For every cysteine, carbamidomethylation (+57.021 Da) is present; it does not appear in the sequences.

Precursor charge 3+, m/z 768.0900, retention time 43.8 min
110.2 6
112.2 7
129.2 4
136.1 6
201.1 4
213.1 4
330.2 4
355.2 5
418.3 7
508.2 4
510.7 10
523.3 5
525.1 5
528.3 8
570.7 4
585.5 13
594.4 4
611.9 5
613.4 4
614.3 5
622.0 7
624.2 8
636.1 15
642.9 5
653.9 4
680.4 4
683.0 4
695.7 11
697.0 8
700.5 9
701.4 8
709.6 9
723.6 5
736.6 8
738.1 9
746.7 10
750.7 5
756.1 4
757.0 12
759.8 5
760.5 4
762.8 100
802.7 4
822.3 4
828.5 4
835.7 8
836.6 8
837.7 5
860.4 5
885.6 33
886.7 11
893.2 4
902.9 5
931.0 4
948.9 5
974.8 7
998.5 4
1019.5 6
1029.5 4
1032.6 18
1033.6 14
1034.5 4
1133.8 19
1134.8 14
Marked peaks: y6 613.4, y7 +S 700.5, y8 +Q 828.5, y9 +G 885.6, y10 +F 1032.6, y11²⁺ +H 585.5, y20²⁺ 974.8, b8 736.6, b9 +V 835.7, b10 +L 948.9, b11²⁺ +A 510.7, b12 +N 1133.8, b13²⁺ +H 636.1, b14²⁺ +F 709.6, b15²⁺ +G 738.1, b18²⁺ +QSN 902.9, b17-H2O²⁺ 836.6, imm. H 110.2, y9 13C 886.7, y10 13C 1033.6, b12 13C 1134.8
Best candidate: VVRPGGGIVLANHFGQSNGPVAR (almost certain)
Modified residues: none
Molecular formula: C101H164N34O28
Calculated monoisotopic mass: 2301.2454 Da
Precursor mass error: +1.2 ppm
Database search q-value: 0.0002
Stretches of unproven order: V1-R3, P4-I8, G19-R23

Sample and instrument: Species of origin: Methylorubrum extorquens PA1. Sample conditions: strain: PA1; material: bacterial cells. Protein digestion was performed with trypsin. For these measurements the instrument was Orbitrap Fusion and fragmentation was done by HCD. Expect fragment mass errors of up to 0.5 m/z.